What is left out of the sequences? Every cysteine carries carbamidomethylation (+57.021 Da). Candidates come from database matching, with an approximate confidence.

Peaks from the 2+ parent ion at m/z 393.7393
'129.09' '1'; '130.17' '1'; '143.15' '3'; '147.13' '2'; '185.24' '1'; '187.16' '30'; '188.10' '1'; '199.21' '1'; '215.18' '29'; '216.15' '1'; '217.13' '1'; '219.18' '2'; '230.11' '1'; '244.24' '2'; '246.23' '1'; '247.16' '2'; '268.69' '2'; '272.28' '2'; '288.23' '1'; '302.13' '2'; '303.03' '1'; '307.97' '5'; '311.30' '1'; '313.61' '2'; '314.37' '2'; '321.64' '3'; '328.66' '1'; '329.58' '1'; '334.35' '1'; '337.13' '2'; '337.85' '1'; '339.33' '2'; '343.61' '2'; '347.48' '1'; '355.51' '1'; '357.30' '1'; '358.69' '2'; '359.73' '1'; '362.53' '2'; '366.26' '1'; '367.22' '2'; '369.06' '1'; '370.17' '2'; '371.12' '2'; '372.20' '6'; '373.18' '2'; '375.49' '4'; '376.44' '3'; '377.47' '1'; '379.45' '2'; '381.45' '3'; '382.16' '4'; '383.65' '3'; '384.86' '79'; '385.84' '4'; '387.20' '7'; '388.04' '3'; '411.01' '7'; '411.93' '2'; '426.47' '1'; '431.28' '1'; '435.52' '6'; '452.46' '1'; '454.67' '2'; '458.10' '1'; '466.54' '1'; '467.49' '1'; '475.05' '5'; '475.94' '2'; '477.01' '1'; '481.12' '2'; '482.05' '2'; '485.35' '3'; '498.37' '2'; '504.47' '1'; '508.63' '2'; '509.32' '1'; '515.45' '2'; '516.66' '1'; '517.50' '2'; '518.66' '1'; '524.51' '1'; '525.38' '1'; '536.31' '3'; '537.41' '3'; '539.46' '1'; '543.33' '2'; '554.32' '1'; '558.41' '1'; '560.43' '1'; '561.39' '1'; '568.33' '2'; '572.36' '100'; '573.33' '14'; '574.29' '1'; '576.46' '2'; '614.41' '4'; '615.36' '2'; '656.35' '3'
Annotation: y_2 +PK = 244.24, y_3 +Q = 372.20, y_4 +L = 485.35, y_5 +S = 572.36, b_2 +TL = 215.18, b_5 +SLQ = 543.33, a_2 = 187.16, precursor-H2O(2+) = 384.86, y_3 iso1 = 373.18, y_5 iso1 = 573.33
Candidate peptides:
* TLSLQPK - 98%
Monoisotopic mass: 785.4647 Da; Mass error: -0.8 ppm; Share of listed intensity explained: 60%; Bond coverage: 4 of 6; Precursor neutral mass: 785.464 Da; Order not shown by the fragments: T1-L2, P6-K7

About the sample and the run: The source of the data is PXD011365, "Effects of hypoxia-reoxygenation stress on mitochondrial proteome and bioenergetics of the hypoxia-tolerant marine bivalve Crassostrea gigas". The biological source of the sample is Magallana gigas. Conditions of this sample: material: gill mitochondria; extract: phosphoprotein-enriched mitochondrial proteins. Digestion enzyme: trypsin. Fragment tolerance: 0.5 m/z.